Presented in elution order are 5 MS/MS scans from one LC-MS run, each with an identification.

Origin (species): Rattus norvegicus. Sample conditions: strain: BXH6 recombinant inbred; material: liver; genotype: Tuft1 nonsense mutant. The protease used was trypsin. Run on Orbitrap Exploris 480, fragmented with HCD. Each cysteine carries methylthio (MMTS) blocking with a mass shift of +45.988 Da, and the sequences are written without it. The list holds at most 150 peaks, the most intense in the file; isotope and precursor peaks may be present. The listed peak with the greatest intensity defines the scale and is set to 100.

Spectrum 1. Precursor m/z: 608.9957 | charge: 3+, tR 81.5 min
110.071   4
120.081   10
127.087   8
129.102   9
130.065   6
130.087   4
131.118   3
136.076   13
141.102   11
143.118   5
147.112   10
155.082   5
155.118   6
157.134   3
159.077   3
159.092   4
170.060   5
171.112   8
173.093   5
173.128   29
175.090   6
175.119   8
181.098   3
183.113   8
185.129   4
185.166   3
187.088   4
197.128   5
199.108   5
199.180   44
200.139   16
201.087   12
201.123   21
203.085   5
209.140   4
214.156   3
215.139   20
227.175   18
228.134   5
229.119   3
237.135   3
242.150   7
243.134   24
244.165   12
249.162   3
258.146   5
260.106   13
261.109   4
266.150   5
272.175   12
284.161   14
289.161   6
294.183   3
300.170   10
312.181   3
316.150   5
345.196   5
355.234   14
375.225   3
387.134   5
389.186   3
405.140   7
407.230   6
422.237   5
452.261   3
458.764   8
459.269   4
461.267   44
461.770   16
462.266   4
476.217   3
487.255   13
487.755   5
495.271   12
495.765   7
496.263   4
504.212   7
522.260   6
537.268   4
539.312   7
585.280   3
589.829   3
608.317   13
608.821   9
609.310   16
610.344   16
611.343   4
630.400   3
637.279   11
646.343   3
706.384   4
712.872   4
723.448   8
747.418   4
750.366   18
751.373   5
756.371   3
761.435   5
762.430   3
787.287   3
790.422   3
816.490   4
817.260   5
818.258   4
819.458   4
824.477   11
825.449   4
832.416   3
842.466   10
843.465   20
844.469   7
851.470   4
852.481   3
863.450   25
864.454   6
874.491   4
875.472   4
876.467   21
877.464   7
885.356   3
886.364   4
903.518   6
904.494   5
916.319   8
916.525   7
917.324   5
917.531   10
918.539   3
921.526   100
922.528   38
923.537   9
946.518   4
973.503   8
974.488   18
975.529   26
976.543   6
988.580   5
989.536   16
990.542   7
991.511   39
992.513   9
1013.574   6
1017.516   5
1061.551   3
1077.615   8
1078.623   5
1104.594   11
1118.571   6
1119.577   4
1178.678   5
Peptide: LSTVDMTGVPTLANLHR
Posterior probability: 99%
Assignments:
Imm-H 110.071
a(2) 173.128
y(1) 175.119
b(2)-H2O 183.113
b(2) 201.123
int. TGV 258.146
b(3)-H2O 284.161
y(2) 312.181
int. TVD 316.150
int. MTGV 389.186
y(8)-H2O 2+ 452.261
y(8) 2+ 461.267
y(8) 2+ 13C 461.770
y(4) 539.312
y(11) 2+ 589.829
y(12)-H2O 2+ 646.343
y(13) 2+ 712.872
y(7) 824.477
y(8)-H2O 903.518
y(8)-NH3 904.494
y(8) 921.526
y(8) 13C 922.528
y(8) 13C2 923.537
y(10) 1077.615
y(10) 13C 1078.623
y(11) 1178.678
Likely also present: IIQLLDDYPK (2+), giving y(1) 147.112, b(2) 227.175, y(2) 244.165, b(3) 355.234, y(3) 407.230, y(4) 522.260, y(5) 637.279, y(6) 750.366, y(7) 863.450, y(8) 991.511, y(9) 1104.594

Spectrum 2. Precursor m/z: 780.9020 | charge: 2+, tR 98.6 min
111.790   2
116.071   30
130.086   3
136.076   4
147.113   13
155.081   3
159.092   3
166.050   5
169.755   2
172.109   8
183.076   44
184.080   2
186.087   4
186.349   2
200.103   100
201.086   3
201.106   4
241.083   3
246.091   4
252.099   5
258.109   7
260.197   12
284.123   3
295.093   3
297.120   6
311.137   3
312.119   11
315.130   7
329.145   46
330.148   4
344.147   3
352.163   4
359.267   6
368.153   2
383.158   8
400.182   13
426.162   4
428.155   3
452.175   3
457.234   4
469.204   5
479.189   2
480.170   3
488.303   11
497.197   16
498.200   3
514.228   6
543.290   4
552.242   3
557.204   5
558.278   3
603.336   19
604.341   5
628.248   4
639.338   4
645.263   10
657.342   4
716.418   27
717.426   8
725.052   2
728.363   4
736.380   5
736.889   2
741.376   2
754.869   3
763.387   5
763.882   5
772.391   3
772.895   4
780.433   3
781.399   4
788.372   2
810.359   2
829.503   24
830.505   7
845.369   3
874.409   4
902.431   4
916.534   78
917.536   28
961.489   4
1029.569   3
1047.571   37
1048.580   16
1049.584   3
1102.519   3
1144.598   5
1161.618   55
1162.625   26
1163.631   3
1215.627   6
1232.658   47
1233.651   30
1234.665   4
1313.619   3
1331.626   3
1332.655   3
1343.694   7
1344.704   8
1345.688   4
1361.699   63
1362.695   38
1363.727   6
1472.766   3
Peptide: AQEANMSLLDEVLK
Posterior probability: 99%
Assignments:
y(1)-NH3 130.086
y(1) 147.113
a(2) 172.109
b(2)-NH3 183.076
b(2)-NH3 13C 184.080
int. AN 186.087
b(2) 200.103
int. EA 201.086
b(2) 13C 201.106
int. NM 246.091
int. QE 258.109
y(2) 260.197
int. EAN-H2O 297.120
b(3)-H2O 311.137
b(3)-NH3 312.119
int. EAN 315.130
b(3) 329.145
b(3) 13C 330.148
int. DEV 344.147
y(3) 359.267
b(4)-NH3 383.158
b(4) 400.182
y(4) 488.303
b(5)-NH3 497.197
b(5)-NH3 13C 498.200
b(5) 514.228
y(5) 603.336
y(5) 13C 604.341
b(6) 645.263
y(6) 716.418
y(6) 13C 717.426
y(13)-H2O 2+ 736.380
precursor-NH3 2+ 772.391
precursor-NH3 2+ 13C 772.895
y(7) 829.503
y(7) 13C 830.505
y(8) 916.534
y(8) 13C 917.536
y(9)-H2O 1029.569
y(9) 1047.571
y(9) 13C 1048.580
y(9) 13C2 1049.584
y(10)-NH3 1144.598
y(10) 1161.618
y(10) 13C 1162.625
y(10) 13C2 1163.631
y(11)-NH3 1215.627
y(11) 1232.658
y(11) 13C 1233.651
y(11) 13C2 1234.665
y(12)-H2O 1343.694
y(12)-H2O 13C 1344.704
y(12) 1361.699
y(12) 13C 1362.695

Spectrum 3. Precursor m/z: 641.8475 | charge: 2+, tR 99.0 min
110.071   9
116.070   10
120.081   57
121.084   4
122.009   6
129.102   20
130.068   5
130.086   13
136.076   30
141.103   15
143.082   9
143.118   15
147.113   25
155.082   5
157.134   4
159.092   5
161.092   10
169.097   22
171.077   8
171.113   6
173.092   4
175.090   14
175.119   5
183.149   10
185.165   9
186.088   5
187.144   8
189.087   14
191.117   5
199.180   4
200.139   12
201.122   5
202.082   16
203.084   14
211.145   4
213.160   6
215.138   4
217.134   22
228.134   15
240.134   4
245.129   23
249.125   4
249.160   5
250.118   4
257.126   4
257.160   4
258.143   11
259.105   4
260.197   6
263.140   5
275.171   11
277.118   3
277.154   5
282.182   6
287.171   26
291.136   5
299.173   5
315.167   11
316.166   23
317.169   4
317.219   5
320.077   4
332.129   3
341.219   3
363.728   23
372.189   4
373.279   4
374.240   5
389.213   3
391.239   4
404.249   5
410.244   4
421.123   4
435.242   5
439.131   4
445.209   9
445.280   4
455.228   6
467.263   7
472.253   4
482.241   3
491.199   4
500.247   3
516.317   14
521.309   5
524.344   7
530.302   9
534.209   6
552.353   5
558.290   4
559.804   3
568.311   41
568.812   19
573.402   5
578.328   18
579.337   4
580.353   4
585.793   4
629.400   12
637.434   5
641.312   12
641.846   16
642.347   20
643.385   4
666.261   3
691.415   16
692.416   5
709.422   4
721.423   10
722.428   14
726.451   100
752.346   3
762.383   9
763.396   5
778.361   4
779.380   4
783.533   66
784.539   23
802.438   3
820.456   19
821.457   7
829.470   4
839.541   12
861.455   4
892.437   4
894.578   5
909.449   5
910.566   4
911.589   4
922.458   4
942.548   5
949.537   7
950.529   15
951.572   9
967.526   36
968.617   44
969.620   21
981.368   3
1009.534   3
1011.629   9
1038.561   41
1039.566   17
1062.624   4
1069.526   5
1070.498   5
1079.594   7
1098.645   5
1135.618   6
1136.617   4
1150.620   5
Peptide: FPAFELGFVQK
Posterior probability: 99%
Assignments:
Imm-F 120.081
Imm-F 13C 121.084
y(1)-H2O 129.102
y(1)-NH3 130.086
y(1) 147.113
a(2) 217.134
b(2) 245.129
y(2)-H2O 257.160
y(2)-NH3 258.143
y(2) 275.171
b(3) 316.166
b(3) 13C 317.169
y(3) 374.240
int. PAFE 445.209
y(4) 521.309
int. PAFEL 558.290
y(10)-NH3 2+ 559.804
y(10) 2+ 568.311
y(10) 2+ 13C 568.812
y(5) 578.328
y(5) 13C 579.337
precursor 2+ 641.846
precursor 2+ 13C 642.347
y(6) 691.415
y(6) 13C 692.416
b(7) 762.383
y(7)-H2O 802.438
y(7) 820.456
y(7) 13C 821.457
b(8) 909.449
y(8) 967.526
y(9) 1038.561
y(9) 13C 1039.566
y(10) 1135.618
y(10) 13C 1136.617

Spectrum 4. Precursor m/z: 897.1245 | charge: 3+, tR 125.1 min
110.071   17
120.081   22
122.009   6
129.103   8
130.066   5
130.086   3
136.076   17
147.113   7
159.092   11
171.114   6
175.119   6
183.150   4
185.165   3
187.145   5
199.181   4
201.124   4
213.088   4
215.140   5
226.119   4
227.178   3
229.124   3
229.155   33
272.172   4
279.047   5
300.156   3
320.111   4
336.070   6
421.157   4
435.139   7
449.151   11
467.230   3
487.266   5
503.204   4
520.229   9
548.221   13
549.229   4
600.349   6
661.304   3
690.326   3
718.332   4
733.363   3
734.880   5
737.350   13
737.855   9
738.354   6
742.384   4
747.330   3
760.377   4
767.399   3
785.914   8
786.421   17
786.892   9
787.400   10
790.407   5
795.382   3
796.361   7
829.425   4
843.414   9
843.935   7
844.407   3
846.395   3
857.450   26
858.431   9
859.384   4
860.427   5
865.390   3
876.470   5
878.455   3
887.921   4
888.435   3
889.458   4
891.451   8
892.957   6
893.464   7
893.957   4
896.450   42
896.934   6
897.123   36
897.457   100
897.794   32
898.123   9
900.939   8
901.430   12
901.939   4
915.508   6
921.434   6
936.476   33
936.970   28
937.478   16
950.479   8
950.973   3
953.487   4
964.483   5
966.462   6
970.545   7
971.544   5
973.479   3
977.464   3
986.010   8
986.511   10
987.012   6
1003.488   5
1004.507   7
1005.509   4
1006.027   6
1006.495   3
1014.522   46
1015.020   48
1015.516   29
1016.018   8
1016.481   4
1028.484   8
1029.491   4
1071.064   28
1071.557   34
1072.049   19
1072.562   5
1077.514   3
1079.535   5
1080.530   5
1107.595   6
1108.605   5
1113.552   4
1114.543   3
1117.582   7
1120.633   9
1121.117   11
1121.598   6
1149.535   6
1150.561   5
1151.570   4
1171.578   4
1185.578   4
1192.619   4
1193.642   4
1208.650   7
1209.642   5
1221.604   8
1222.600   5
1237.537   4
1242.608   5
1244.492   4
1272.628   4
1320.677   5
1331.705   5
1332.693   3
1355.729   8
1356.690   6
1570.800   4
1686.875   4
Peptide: RPVPEYFNFAHDVLDVWSQLEK
Posterior probability: 95%
Assignments:
Imm-H 110.071
Imm-F 120.081
y(1)-H2O 129.103
y(2)-NH3 2+ 130.066
y(1)-NH3 130.086
Imm-Y 136.076
y(1) 147.113
Imm-W 159.092
y(12) 2+ 734.880
b(12) 2+ 737.350
b(12) 2+ 13C 737.855
b(12) 2+ 13C2 738.354
b(6) 742.384
b(13) 2+ 786.892
b(13) 2+ 13C 787.400
y(6) 790.407
b(14) 2+ 843.414
y(14) 2+ 843.935
b(7) 889.458
precursor-NH3 3+ 891.451
precursor 3+ 897.123
precursor 3+ 13C 897.457
precursor 3+ 13C2 897.794
precursor 3+ 13C3 898.123
b(15) 2+ 900.939
b(16) 2+ 950.479
b(16) 2+ 13C 950.973
b(8) 1003.488
y(8) 1004.507
y(8) 13C 1005.509
y(9) 1117.582
b(9) 1150.561
b(9) 13C 1151.570
b(10) 1221.604
b(10) 13C 1222.600
y(11) 1331.705
y(14) 1686.875
Likely also present: LGCEVLGVSVDSQFTHLAWINTPR (3+), giving b(2) 171.114, y(1) 175.119, y(2) 272.172, b(3) 320.111, b(4) 449.151, y(4) 487.266, b(5) 548.221, y(5) 600.349, b(6) 661.304, b(7) 718.332, y(8) 970.545, y(10) 1208.650, y(11) 1355.729

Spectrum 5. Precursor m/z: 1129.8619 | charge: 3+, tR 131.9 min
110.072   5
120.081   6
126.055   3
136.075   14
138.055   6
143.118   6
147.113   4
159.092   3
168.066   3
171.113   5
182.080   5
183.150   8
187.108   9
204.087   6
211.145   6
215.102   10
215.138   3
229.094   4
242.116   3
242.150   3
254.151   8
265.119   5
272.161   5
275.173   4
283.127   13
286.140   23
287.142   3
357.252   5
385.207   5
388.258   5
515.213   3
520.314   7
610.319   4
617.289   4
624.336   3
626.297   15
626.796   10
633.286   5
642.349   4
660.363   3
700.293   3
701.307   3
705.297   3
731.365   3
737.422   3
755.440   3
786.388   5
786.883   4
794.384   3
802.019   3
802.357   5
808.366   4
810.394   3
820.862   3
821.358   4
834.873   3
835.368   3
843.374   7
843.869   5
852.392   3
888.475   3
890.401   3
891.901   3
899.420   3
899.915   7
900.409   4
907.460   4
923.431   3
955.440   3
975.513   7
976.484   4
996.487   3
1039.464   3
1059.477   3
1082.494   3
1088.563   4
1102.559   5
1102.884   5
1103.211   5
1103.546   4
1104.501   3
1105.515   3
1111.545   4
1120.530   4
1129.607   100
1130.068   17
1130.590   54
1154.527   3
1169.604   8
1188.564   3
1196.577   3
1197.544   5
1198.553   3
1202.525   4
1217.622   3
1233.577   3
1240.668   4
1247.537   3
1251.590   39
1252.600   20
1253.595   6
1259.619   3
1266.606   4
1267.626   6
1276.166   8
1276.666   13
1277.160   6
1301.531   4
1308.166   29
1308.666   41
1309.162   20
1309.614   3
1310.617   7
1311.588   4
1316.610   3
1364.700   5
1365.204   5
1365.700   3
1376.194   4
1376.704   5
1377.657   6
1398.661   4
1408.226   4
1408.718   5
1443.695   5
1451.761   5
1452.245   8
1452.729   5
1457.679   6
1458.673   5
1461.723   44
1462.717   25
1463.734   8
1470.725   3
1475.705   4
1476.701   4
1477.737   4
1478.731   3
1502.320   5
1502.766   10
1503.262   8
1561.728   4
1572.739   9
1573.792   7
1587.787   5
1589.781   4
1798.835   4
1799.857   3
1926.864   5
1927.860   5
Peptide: DVAVSYYHFDLM[Oxidation]NNIQPLPGTWEEYLEK
Posterior probability: 90%
Assignments:
Imm-H 110.072
Imm-F 120.081
Imm-Y 136.075
int. VA-CO 143.118
y(1) 147.113
Imm-W 159.092
int. VA 171.113
int. PL-CO 183.150
a(2) 187.108
int. PL 211.145
b(2) 215.102
int. NN 229.094
int. IQ 242.150
b(3) 286.140
b(3) 13C 287.142
b(4) 385.207
b(6)-H2O 617.289
y(10) 2+ 626.297
y(10) 2+ 13C 626.796
int. PGTWEE 700.293
y(12) 2+ 731.365
y(13)-H2O 2+ 786.388
y(13)-H2O 2+ 13C 786.883
y(6) 810.394
b(14) 2+ 843.374
b(14) 2+ 13C 843.869
b(15) 2+ 899.915
b(15) 2+ 13C 900.409
b(16)-NH3 2+ 955.440
b(9) 1082.494
y(9) 1154.527
b(21) 2+ 1196.577
y(10)-H2O 1233.577
y(10) 1251.590
y(10) 13C 1252.600
y(10) 13C2 1253.595
b(11) 1310.617
y(12)-H2O 1443.695
y(12) 1461.723
y(12) 13C 1462.717
y(13)-NH3 1572.739
y(13) 1589.781
b(15) 1798.835
b(16) 1926.864
b(16) 13C 1927.860